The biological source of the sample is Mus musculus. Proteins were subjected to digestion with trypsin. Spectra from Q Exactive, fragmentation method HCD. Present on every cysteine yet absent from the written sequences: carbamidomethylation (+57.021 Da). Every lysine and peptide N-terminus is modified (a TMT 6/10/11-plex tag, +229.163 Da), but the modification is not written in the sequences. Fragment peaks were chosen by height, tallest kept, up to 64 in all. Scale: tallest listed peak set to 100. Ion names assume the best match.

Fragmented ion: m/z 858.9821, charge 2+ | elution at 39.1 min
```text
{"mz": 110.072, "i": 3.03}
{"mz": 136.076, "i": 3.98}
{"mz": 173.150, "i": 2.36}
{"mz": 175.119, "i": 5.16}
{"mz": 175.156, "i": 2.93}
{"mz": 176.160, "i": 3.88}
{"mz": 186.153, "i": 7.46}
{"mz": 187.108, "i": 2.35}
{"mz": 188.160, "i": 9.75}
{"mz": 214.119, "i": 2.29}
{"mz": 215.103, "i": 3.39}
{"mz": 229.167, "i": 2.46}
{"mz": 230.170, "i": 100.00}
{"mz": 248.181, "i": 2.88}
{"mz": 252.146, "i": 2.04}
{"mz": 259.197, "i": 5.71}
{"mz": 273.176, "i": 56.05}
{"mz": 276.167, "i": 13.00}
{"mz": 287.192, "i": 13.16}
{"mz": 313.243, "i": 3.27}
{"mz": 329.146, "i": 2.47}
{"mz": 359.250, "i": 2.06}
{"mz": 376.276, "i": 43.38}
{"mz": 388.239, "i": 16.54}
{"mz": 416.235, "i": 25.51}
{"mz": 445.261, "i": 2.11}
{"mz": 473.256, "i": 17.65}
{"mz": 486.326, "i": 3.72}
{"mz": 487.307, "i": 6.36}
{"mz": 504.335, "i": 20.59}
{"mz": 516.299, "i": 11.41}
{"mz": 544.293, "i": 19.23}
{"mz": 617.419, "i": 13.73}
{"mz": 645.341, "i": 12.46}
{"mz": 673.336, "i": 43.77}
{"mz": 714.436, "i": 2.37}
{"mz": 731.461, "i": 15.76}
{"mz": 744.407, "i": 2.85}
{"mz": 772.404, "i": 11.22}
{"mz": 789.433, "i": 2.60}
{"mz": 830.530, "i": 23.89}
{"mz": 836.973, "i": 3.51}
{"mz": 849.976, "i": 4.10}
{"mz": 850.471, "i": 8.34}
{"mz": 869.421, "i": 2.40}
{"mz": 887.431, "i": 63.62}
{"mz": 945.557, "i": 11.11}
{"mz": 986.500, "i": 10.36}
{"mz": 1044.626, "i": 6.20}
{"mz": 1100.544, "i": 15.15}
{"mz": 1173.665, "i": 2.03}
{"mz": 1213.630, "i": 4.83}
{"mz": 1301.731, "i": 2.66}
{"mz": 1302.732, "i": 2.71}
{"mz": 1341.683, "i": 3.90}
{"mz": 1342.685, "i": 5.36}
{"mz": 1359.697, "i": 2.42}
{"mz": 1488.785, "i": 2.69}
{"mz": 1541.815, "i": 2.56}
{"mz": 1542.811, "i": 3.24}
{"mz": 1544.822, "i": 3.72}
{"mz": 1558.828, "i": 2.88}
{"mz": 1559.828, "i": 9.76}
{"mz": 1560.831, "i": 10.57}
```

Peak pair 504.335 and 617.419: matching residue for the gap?
Spacing 113.084 -> leucine or isoleucine (L/I), residue mass 113.084.

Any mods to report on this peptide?
No, none.

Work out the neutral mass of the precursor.
1715.950 Da, found by subtracting 1.00728 from the m/z and multiplying the difference by 2.

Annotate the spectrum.
187.108 → internal VD-28
214.119 → internal VN
215.103 → internal VD
230.170 → whole tag
259.197 → a1
287.192 → b1
329.146 → internal DVN
359.250 → y1-17
376.276 → y1
388.239 → a2
416.235 → b2
445.261 → a3
473.256 → b3
486.326 → y2-18
487.307 → y2-17
504.335 → y2
516.299 → a4
544.293 → b4
617.419 → y3
645.341 → a5
673.336 → b5
714.436 → y4-17
731.461 → y4
744.407 → a6
772.404 → b6
830.530 → y5
849.976 → prec-18^2
850.471 → prec-17^2
869.421 → b7-18
887.431 → b7
945.557 → y6
986.500 → b8
1044.626 → y7
1100.544 → b9
1173.665 → y8
1213.630 → b10
1301.731 → y10
1302.732 → y10 M+1
1341.683 → b11
1342.685 → b11 M+1

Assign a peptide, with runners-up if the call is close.
GEGAEVDVNLQK
Match probability: 99%

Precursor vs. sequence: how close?
Compared with the calculated m/z (858.9803), the error amounts to +2.1 ppm.

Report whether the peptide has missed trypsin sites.
The peptide contains none.

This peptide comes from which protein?
AHNAK nucleoprotein (Ahnak, E9Q616), residues 1644 to 1655.

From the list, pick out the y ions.
y1, y2, y3, y4, y5, y6, y7, y8 and y10.